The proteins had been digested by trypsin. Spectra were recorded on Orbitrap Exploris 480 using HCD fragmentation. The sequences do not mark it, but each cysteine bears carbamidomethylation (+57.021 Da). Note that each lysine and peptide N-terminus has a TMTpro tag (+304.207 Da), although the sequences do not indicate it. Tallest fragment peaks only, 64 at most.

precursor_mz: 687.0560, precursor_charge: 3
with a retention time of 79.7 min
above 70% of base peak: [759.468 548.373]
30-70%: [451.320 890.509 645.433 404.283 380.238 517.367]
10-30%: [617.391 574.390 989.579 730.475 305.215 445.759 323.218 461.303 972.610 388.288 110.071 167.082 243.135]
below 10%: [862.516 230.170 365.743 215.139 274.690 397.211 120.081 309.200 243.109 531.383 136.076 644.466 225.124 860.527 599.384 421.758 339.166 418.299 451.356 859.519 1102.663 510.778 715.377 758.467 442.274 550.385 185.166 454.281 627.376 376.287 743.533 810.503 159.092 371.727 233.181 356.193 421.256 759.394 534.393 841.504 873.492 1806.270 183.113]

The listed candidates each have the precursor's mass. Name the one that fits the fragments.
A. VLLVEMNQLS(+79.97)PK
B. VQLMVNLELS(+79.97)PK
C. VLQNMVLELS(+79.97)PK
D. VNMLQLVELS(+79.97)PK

C, VLQNMVLELS(+79.97)PK. Matched fragment ions of the b and y series: 6 for A, 8 for B, 10 for C and 7 for D.

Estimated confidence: confident
Explained peaks:
215.139	int(LE-CO)
225.124	int(LE-H2O)
243.109	int(QN)
243.135	int(LE)
274.690	y_2^2
305.215	whole tag
309.200	y_3-H3PO4^2
356.193	int(LQN)
365.743	y_4-H3PO4^2
376.287	a_1
404.283	b_1
451.320	y_1
517.367	b_2
548.373	y_2
617.391	y_3-H3PO4
715.377	y_3
730.475	y_4-H3PO4
759.468	b_4
859.519	y_5-H3PO4
862.516	a_5
890.509	b_5
972.610	y_6-H3PO4
989.579	b_6
1102.663	b_7